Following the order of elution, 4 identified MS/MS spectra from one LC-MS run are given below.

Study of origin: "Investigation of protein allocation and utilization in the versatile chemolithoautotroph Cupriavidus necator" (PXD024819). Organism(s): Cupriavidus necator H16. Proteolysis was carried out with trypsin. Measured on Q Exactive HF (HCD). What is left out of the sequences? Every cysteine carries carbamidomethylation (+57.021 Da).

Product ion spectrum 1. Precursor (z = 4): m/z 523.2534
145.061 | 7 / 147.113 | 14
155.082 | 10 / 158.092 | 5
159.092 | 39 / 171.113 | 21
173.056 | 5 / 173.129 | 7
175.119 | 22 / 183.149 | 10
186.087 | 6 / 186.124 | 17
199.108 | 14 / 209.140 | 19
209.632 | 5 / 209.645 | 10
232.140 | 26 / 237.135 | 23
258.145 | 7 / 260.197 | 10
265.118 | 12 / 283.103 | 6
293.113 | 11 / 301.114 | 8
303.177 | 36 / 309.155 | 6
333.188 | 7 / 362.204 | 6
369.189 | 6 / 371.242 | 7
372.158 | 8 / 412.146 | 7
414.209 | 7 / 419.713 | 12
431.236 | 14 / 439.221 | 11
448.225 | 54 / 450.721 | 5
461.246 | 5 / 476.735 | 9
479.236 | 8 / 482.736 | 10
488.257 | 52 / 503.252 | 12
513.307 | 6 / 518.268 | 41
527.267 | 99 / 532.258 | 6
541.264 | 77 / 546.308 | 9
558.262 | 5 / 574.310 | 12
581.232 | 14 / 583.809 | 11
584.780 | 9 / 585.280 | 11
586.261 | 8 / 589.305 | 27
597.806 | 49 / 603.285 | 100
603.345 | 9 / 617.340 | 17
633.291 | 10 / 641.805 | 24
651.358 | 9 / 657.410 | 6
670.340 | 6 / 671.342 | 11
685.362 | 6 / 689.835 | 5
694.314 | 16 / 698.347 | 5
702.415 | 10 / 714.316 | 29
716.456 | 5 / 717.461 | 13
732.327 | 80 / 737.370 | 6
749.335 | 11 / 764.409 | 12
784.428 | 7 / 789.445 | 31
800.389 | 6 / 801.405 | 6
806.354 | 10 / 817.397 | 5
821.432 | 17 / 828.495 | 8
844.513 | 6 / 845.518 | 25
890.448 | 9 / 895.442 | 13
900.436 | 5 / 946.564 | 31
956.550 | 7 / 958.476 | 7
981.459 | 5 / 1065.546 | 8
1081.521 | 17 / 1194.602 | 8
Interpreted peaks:
| m/z | ion |
|---|---|
| 175.119 | y1 +R |
| 232.140 | y2 +G |
| 303.177 | y3 +A |
| 431.236 | y4 +Q |
| 488.257 | y5 +G |
| 603.285 | y6 +N[Deamidated] |
| 732.327 | y7 +E |
| 237.135 | b2 +HV |
| 574.310 | b5 +TVH |
| 737.370 | b6 +Y |
| 369.189 | b6^2 |
| 419.713 | b7^2 +T |
| 895.442 | b8 +G |
| 448.225 | b8^2 |
| 1081.521 | b9 +W |
| 541.264 | b9^2 |
| 1194.602 | b10 +L |
| 597.806 | b10^2 |
| 158.092 | y1-NH3 |
| 414.209 | y4-NH3 |
| 586.261 | y6-NH3 |
| 714.316 | y7-H2O |
| 749.335 | y13-H2O^2 |
| 439.221 | b8-H2O^2 |
| 532.258 | b9-H2O^2 |
| 209.140 | a2 |
| 145.061 | int N[Deamidated]G-CO |
| 173.056 | int N[Deamidated]G |
| 186.087 | int GQ |
| 265.118 | int YT |
| 293.113 | int YE |
| 301.114 | int N[Deamidated]GQ |
| 159.092 | imm W |
ID: HVTVHYTGWLYEN[Deamidated]GQAGR isolated at M+1
Reliability: 90%
Source protein: Peptidyl-prolyl cis-trans isomerase (H16_A2790, Q0K802) | Residues the ladder does not order: H1-V2, T3-H5

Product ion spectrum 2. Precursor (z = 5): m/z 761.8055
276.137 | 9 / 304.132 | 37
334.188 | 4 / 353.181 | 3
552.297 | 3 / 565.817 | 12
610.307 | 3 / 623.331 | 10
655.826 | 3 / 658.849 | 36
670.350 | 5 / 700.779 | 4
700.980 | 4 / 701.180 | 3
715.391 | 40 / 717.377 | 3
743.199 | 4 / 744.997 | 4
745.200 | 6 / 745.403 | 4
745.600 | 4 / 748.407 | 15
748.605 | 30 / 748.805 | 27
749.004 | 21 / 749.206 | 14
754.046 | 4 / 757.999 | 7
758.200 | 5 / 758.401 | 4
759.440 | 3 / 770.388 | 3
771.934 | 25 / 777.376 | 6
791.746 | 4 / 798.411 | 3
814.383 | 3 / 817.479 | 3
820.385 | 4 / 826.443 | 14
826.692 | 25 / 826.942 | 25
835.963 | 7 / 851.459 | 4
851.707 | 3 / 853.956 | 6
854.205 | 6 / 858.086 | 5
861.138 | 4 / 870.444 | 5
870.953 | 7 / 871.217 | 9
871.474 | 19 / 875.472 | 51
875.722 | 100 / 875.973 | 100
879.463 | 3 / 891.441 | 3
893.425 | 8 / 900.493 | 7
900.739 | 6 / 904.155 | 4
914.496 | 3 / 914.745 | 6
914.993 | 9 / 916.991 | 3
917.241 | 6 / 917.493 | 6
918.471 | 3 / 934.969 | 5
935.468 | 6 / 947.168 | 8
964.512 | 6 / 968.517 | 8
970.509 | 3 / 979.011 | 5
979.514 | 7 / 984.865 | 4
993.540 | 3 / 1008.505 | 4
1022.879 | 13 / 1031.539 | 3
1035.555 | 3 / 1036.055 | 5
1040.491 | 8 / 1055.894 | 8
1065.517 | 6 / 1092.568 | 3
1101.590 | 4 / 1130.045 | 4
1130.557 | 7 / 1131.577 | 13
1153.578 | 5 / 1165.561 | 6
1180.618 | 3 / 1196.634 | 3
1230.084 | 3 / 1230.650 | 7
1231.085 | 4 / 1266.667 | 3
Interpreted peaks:
| m/z | ion |
|---|---|
| 565.817 | y9^2 |
| 623.331 | y10^2 +D |
| 658.849 | y11^2 +A |
| 715.391 | y12^2 +I |
| 771.934 | y13^2 +L |
| 835.963 | y14^2 +Q |
| 871.474 | y15^2 +A |
| 979.514 | y17^2 +TD |
| 861.138 | y22^3 |
| 904.155 | y23^3 +E |
| 947.168 | y24^3 +E |
| 984.865 | y25^3 +I |
| 1022.879 | y26^3 +N |
| 1055.894 | y27^3 +V |
| 1101.590 | y28^3 +H |
| 304.132 | b3 +M[Oxidation]GV |
| 754.046 | b20^3 |
| 791.746 | b21^3 +L |
| 970.509 | y17-H2O^2 |
| 964.512 | b17-H2O^2 |
| 276.137 | a3 |
| 748.407 | p-CH4SO^5 |
| 334.188 | int PVH |
| 748.605 | p-CH4SO^5+i |
| 748.805 | p-CH4SO^5+2i |
| 749.004 | p-CH4SO^5+3i |
ID: M[Oxidation]GVPVHVNIEEIRKPETDAQLIADSITQQLERR isolated at M+3
Reliability: 98%
Source protein: Small ribosomal subunit protein uS3 (rpsC, Q0K625) | Residues the ladder does not order: M1-V3, P4-V5, I12-E16, T17-D18, S25-R33

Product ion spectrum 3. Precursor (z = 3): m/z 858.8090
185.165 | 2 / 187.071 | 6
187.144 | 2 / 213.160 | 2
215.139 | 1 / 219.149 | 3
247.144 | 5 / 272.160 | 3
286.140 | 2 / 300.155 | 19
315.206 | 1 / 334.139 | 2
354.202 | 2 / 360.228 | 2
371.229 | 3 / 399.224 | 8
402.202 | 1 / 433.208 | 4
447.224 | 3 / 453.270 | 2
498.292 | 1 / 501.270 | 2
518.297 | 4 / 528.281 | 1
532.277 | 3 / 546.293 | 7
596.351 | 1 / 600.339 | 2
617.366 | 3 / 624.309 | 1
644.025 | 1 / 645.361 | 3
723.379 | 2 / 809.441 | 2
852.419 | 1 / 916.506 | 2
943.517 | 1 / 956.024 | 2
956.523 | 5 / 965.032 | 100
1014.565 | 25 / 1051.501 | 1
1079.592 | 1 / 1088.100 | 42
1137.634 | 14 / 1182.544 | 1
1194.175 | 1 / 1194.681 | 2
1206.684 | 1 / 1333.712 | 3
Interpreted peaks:
| m/z | ion |
|---|---|
| 624.309 | y5 |
| 723.379 | y6 +V |
| 852.419 | y7 +E |
| 1333.712 | y12 |
| 809.441 | y14^2 +QR |
| 916.506 | y16^2 +TI |
| 965.032 | y17^2 +P |
| 1014.565 | y18^2 +V |
| 1088.100 | y19^2 +F |
| 1137.634 | y20^2 +V |
| 1194.175 | y21^2 +I |
| 187.071 | b2 +GE |
| 300.155 | b3 +I |
| 399.224 | b4 +V |
| 546.293 | b5 +F |
| 645.361 | b6 +V |
| 956.024 | y17-H2O^2 |
| 956.523 | y17-NH3^2 |
| 1079.592 | y19-NH3^2 |
| 528.281 | b5-H2O |
| 272.160 | a3 |
| 371.229 | a4 |
| 518.297 | a5 |
| 617.366 | a6 |
| 185.165 | int IV-CO |
| 187.144 | int TI-CO |
| 213.160 | int IV |
| 215.139 | int TI |
| 219.149 | int VF-CO |
| 247.144 | int VF |
| 360.228 | int IVF |
| 596.351 | int PTIQR |
| 1194.681 | y21^2+i |
ID: GEIVFVPTIQRPSLALEVQAYSR isolated at M+1
Reliability: 99%
Source protein: ATPase (PHG370, Q7WWX2) | Residues the ladder does not order: G1-E2, T8-I9, Q10-R11, P12-L16, Q19-R23

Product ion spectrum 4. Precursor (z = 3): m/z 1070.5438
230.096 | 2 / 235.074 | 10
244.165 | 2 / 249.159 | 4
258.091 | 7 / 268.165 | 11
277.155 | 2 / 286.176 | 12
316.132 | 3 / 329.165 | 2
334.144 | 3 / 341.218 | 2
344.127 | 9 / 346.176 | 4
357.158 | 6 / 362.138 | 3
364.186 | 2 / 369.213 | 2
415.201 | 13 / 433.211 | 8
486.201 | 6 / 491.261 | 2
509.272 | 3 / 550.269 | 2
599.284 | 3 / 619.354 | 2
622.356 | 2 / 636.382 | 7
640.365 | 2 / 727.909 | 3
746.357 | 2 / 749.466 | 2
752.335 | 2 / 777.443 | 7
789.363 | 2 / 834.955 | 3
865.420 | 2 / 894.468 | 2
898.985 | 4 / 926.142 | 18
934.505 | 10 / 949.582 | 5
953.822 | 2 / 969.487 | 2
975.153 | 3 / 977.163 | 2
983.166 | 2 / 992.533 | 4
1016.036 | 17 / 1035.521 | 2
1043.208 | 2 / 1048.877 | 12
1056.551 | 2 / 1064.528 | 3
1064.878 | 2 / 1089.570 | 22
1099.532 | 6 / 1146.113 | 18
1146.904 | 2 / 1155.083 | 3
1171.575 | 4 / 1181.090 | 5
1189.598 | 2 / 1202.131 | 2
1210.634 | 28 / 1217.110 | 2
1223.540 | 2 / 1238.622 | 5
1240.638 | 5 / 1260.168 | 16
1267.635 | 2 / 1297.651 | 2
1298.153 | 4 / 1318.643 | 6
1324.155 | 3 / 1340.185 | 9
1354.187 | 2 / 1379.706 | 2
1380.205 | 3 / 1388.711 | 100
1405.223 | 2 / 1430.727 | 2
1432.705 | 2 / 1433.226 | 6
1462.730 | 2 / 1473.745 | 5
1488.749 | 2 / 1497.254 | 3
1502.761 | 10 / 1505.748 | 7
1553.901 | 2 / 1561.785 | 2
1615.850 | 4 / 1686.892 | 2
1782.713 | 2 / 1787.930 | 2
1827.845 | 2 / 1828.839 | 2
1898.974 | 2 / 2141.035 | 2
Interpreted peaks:
| m/z | ion |
|---|---|
| 636.382 | y6 |
| 749.466 | y7 +L |
| 949.582 | y9 +TV |
| 727.909 | y13^2 |
| 777.443 | y14^2 +V |
| 834.955 | y15^2 +D |
| 898.985 | y16^2 +Q |
| 934.505 | y17^2 +A |
| 1016.036 | y18^2 +Y |
| 1089.570 | y19^2 +F |
| 1146.113 | y20^2 +L |
| 1210.634 | y21^2 +E |
| 1260.168 | y22^2 +V |
| 1340.185 | y23^2 +C |
| 1388.711 | y24^2 +P |
| 975.153 | y25^3 +M[Oxidation] |
| 1505.748 | y26^2 +S |
| 286.176 | b3 +VVS |
| 433.211 | b4 +M[Oxidation] |
| 789.363 | b7 +PCV |
| 619.354 | y6-NH3 |
| 1202.131 | y21-NH3^2 |
| 1379.706 | y24-H2O^2 |
| 1380.205 | y24-NH3^2 |
| 1473.745 | y26-CH4SO^2 |
| 268.165 | b3-H2O |
| 369.213 | b4-CH4SO |
| 415.201 | b4-H2O |
| 1048.877 | p-CH4SO^3 |
| 1064.528 | p-NH3^3 |
| 230.096 | int PC-CO |
| 235.074 | int SM[Oxidation] |
| 258.091 | int PC |
| 316.132 | int VSM[Oxidation]-H2O |
| 334.144 | int VSM[Oxidation] |
| 357.158 | int PCV |
| 486.201 | int PCVE |
| 599.284 | int PCVEL |
| 746.357 | int PCVELF |
ID: VVSM[Oxidation]PCVELFYAQDVAYRDTVLPPGLPR isolated at M+1
Reliability: 99%
Source protein: Transketolase, chromosomal (cbbTC, P21725) | Residues the ladder does not order: A16-D19, T20-V21, P23-R28